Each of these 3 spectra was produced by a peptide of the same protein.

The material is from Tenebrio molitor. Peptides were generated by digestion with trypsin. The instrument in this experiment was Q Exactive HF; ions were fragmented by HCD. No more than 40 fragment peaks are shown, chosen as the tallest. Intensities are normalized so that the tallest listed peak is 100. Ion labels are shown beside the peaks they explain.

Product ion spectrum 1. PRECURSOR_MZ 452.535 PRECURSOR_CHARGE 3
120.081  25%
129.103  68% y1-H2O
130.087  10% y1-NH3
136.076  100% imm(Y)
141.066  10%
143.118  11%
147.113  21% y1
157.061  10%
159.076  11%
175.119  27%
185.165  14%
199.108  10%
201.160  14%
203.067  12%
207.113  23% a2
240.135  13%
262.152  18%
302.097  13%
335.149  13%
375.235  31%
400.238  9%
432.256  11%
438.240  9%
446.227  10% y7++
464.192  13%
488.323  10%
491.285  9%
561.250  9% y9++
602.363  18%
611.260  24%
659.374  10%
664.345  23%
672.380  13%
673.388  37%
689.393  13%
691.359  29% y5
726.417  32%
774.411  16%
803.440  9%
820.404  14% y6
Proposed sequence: YADDAEEQMRK, 0.99

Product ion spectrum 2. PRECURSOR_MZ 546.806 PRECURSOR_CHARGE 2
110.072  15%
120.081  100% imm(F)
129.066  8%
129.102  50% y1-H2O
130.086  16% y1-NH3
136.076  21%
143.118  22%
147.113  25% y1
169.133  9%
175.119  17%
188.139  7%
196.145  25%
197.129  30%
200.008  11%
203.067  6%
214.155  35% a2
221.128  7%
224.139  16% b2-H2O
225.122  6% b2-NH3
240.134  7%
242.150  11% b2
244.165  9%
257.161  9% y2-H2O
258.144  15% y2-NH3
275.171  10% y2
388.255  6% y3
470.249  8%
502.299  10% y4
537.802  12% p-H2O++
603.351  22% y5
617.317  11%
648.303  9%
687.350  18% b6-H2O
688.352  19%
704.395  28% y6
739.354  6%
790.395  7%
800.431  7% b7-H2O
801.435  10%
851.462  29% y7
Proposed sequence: QLFTTNLQK, 0.99

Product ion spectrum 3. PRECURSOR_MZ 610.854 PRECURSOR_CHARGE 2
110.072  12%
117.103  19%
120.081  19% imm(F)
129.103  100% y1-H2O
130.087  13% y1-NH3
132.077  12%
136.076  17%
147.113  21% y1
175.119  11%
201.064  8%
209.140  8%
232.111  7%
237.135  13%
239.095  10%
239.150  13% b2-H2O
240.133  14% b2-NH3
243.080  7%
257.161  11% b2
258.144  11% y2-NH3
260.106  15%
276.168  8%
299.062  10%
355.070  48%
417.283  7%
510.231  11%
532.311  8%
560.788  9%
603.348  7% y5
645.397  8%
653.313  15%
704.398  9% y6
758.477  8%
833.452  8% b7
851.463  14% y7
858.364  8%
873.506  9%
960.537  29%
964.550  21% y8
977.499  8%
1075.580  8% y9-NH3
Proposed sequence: KQLFTTNLQK, 0.99
Probably mixed in: VC[+57.0215]SDLIDAAKK (2+), giving 260.106 [b2]; 417.283 [y4]; 532.311 [y5]; 645.397 [y6]; 758.477 [y7]; 873.506 [y8]; 960.537 [y9]

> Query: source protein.
Cathepsin propeptide inhibitor domain-containing protein (GEV33_009597, A0A8J6HEX8).

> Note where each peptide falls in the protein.
YADDAEEQMRK (38-48), KQLFTTNLQK (48-57), QLFTTNLQK (49-57).

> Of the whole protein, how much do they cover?
Covered residues: 20/100 (20%).